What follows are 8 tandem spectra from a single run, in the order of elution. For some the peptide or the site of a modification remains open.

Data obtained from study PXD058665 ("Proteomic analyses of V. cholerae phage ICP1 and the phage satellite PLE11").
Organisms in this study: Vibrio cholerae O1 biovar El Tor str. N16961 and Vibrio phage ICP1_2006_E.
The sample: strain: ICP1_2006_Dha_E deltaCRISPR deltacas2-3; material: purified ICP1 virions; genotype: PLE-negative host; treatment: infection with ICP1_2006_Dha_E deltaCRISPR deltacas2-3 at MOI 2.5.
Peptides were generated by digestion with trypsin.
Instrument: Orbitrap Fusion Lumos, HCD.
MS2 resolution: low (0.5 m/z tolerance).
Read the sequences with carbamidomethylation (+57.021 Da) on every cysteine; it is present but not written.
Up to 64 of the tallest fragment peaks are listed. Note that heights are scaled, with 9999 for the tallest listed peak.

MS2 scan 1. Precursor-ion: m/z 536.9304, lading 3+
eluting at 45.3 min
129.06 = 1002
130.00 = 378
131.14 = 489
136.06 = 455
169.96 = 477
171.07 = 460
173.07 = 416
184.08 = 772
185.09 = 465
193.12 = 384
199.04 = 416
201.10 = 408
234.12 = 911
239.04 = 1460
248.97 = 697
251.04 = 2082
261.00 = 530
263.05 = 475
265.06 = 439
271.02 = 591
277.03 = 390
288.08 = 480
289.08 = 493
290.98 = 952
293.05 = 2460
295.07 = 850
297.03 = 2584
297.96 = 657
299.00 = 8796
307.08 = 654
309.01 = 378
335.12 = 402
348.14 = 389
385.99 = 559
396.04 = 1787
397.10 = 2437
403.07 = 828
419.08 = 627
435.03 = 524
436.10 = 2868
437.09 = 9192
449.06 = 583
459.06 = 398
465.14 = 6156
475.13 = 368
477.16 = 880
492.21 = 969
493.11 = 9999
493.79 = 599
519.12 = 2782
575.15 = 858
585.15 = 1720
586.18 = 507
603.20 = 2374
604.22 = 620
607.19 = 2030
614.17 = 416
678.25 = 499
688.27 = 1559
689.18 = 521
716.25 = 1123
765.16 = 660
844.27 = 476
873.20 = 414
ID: MRDLSLQSAN[Deamidated]GSNSK, 0.90
Calculated monoisotopic mass: 1607.7573 Da
Bonds covered: 10 of 14
Residues whose order the peaks leave open: M1-R2, L4-S5, G11-S12, S14-K15
Assignments: y2 234.12, y3 348.14, y5 492.21, y6 607.19, y7 678.25, b2 288.08, b3 403.07, b5 603.20, b6 716.25, b7 844.27, y1-H2O 129.06, y5-NH3 475.13, b2-NH3 271.02, b5-H2O 585.15, b13^2 or a6 688.27, b5 13C 604.22

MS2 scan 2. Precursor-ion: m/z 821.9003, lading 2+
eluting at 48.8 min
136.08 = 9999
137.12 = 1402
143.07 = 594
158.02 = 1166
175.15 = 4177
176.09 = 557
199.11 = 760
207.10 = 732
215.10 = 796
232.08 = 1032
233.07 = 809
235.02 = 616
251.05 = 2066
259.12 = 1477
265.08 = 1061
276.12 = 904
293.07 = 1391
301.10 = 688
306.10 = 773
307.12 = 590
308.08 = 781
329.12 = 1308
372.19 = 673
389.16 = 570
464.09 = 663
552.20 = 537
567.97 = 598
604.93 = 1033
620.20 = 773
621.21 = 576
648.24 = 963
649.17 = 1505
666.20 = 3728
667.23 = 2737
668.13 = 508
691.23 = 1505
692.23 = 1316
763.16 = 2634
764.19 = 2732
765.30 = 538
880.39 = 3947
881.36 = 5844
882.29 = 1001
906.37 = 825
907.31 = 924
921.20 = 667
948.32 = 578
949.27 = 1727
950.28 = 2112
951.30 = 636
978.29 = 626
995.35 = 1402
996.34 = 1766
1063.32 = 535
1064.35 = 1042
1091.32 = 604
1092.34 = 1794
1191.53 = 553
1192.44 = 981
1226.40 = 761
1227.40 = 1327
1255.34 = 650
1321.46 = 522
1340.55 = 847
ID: AAYEGRDGGAE[Methyl]YLTR, 0.90
Calculated monoisotopic mass: 1641.7747 Da
Bonds covered: 10 of 14
Protein: Putative major head protein (ORF122, F1D1E5)
Residues whose order the peaks leave open: G5-R6, G8-A10
Assignments: y1 175.15, y2 276.12, y3 389.16, y4 552.20, y8 880.39, y9 995.35, y11^2 604.93, b2 143.07, b3 306.10, b6 648.24, b7 763.16, b10 948.32, b11 1091.32, y1-NH3 158.02, y2-NH3 259.12, y3-NH3 372.19, y9-NH3 978.29, y11-NH3 1191.53, a5 464.09, a6 620.20, a11 1063.32, a12 1226.40, imm Y 136.08

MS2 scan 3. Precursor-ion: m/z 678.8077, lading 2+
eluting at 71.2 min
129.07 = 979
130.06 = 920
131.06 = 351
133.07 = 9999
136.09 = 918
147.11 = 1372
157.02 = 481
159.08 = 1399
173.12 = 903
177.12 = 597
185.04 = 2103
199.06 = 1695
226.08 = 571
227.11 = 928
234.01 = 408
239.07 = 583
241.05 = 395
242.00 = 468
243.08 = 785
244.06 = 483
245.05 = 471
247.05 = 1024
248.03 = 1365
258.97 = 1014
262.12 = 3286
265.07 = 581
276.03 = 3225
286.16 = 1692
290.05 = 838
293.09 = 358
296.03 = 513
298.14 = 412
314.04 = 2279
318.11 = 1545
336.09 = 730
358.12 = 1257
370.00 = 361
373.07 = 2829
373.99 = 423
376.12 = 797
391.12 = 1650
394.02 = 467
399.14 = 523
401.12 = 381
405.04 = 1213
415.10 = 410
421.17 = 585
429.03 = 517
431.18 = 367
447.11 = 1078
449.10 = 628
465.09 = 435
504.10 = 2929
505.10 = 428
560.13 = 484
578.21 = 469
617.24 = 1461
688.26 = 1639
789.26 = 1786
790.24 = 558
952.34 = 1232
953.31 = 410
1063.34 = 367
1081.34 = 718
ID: DCQ[Deamidated]YTALLEDK, 0.99
Calculated monoisotopic mass: 1355.5915 Da
Bonds covered: 9 of 10
Protein: Putative major head protein (ORF122, F1D1E5)
Residues whose order the peaks leave open: D1-C2
Assignments: y1 147.11, y2 262.12, y3 391.12, y4 504.10, y5 617.24, y6 688.26, y7 789.26, y8 952.34, y9 1081.34, b2 276.03, b3 405.04, y1-H2O 129.07, y3-H2O 373.07, y9-H2O 1063.34, a2 248.03, imm Y 136.09, y4 13C 505.10, y7 13C 790.24, y8 13C 953.31

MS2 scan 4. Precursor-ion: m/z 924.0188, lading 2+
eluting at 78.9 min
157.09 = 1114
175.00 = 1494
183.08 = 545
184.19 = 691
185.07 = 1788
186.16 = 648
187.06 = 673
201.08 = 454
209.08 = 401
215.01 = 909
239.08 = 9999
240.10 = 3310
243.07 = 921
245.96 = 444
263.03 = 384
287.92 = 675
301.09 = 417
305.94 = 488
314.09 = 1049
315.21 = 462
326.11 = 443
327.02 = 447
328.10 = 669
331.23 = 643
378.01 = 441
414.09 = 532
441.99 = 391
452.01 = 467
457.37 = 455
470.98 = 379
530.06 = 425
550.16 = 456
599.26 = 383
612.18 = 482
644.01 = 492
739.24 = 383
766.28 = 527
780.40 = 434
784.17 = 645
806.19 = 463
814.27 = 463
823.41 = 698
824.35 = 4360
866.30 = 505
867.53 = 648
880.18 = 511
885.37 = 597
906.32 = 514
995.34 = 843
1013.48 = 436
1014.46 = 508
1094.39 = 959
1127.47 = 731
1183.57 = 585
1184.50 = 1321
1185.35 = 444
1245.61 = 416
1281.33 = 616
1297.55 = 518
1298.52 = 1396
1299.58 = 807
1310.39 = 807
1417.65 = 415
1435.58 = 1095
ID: ALEVHNGLQQNILQ[Deamidated]IR, 0.55; ALEVHNGLQQ[Deamidated]NILQIR, 0.05
The peaks do not settle the modification site.
Assignments (first sequence): y1 175.00, y4 530.06, y7 885.37, y8 1013.48, y10 1183.57, y11 1297.55, b2 185.07, b3 314.09, b5 550.16, y7-H2O 867.53, y12-NH3 1417.65, a2 or y1-H2O 157.09

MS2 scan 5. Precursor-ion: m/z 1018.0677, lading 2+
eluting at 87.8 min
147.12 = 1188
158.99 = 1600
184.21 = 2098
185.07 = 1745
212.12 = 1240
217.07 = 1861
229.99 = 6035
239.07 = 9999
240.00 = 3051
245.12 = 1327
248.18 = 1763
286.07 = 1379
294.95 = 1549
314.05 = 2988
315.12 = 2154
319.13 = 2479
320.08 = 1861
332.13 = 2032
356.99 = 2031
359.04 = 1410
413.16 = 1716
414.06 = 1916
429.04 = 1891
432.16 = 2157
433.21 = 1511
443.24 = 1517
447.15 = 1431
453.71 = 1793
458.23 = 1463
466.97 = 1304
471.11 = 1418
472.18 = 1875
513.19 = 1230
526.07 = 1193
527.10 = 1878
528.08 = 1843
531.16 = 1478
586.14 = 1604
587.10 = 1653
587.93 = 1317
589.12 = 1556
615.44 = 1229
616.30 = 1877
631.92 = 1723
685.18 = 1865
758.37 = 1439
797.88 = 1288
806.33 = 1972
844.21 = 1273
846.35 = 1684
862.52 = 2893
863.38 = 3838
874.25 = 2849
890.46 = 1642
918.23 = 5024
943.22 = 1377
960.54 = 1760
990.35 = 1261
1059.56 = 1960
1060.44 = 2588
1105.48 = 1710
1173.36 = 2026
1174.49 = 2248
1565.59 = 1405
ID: KTGAIN[Deamidated]TTTAVNPFSVLATK, 0.55
Assignments: y1 147.12, y2 248.18, y3 319.13, y4 432.16, y5 531.16, y8 862.52, b2 229.99, b5 471.11, b6 586.14, b10 960.54, b11 1059.56, b12 1173.36, y5-H2O 513.19, b2-H2O 212.12, a5 443.24

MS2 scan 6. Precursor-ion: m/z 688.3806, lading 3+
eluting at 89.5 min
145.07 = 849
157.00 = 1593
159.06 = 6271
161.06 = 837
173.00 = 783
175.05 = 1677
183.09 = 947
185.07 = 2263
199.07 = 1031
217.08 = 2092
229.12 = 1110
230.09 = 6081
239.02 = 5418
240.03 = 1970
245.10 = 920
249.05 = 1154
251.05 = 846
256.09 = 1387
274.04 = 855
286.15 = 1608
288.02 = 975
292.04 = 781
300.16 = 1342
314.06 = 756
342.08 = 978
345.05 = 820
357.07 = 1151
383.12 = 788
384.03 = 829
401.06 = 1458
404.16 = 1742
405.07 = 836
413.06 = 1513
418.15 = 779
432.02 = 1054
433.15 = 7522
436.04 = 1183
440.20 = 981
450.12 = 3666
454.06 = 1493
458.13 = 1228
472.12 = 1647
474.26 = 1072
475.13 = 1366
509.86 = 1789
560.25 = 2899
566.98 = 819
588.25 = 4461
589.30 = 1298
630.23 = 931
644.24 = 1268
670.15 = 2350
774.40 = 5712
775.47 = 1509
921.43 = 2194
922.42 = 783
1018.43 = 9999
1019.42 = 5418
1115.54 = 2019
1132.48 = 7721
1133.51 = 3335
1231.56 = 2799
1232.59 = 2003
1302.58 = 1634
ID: TGAIN[Deamidated]TTTAVNPFSVLATKR, 0.85; TGAINTTTAVN[Deamidated]PFSVLATKR, 0.05
The peaks do not settle the modification site.
Calculated monoisotopic mass: 2062.1059 Da
Bonds covered: 13 of 19
Protein: Putative major head protein (ORF122, F1D1E5)
Residues whose order the peaks leave open: T1-G2, I4-N5, S14-V15, T18-K19
Assignments (first sequence): y1 175.05, y3 404.16, y4 475.13, y5 588.25, y7 774.40, y8 921.43, y9 1018.43, y9^2 509.86, y10 1132.48, y10^2 566.98, y11 1231.56, y12 1302.58, b2 159.06, b3 230.09, b5 458.13, y1-H2O 157.00, y10-NH3 1115.54, b5-H2O 440.20, y5 13C 589.30, y7 13C 775.47, y8 13C 922.42, y9 13C 1019.42, y10 13C 1133.51, y11 13C 1232.59

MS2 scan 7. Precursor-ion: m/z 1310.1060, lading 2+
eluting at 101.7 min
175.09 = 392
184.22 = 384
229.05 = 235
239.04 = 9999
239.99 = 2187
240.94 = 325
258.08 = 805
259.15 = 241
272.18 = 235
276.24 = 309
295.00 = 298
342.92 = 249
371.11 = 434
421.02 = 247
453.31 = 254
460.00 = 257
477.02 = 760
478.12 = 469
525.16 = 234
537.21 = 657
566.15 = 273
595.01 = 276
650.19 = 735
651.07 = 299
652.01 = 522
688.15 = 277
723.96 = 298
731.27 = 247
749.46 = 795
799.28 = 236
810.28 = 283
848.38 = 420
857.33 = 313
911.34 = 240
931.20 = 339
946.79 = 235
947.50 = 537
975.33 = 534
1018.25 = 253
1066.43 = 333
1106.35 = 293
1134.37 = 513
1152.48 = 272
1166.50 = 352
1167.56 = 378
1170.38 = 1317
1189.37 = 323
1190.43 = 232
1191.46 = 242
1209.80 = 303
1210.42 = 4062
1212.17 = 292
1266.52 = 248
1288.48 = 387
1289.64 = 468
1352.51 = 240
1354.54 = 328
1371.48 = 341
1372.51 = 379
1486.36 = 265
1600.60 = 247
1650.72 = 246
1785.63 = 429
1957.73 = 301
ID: QEIIDSM[Oxidation]GENN[Deamidated]GFTSMVVLCTTR, 0.65; QEIIDSM[Oxidation]GEN[Deamidated]NGFTSMVVLCTTR, 0.20; QEIIDSM[Oxidation]GENNGFTSMVVLCTTR picked at isotope +1, 0.05
Protein: Putative major head protein (ORF122, F1D1E5)
Assignments (first sequence): y1 175.09, y2 276.24, y4 537.21, y5 650.19, y6 749.46, y7 848.38, y9 1066.43, y10 1167.56, y14 1600.60, b2 258.08, b3 371.11, y6-H2O 731.27, y12-NH3 1354.54, b12-NH3 1288.48, y5 13C 651.07

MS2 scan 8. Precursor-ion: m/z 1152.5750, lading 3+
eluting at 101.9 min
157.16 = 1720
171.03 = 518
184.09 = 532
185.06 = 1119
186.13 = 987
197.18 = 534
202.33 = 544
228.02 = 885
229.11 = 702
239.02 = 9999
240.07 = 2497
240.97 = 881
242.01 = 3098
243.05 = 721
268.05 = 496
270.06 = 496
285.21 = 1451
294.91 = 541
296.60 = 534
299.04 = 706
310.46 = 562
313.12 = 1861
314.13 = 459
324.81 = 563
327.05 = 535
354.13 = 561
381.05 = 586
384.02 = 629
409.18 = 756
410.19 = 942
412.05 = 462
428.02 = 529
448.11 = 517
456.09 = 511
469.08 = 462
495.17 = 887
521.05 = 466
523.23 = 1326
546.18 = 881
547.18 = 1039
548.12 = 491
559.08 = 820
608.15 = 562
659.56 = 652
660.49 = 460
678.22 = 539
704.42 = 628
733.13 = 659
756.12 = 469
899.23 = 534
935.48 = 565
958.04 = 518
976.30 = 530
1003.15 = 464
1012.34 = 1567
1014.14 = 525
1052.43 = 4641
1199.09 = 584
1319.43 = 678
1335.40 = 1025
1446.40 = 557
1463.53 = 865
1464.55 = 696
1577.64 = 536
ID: AIGALNLNSSEQGTASYNSLEGQTNLQ[Deamidated]FHYVK, 0.45; AIGALNLNSSEQGTASYNSLEGQ[Deamidated]TNLQFHYVK, 0.10; AIGALNLNSSEQGTASYNSLEGQTNLQFHYVK picked at isotope +1, 0.05; AIGALNLNSSEQGTASYNSLEGQTN[Deamidated]LQFHYVK, 0.05
Assignments (first sequence): y3 409.18, y4 546.18, y7 935.48, y11 1335.40, y13 1577.64, b2 185.06, b3 242.01, b4 313.12, y2-H2O 228.02, b6-NH3 523.23, b4^2 or a2 157.16, b11-H2O or b21-H2O^2 1052.43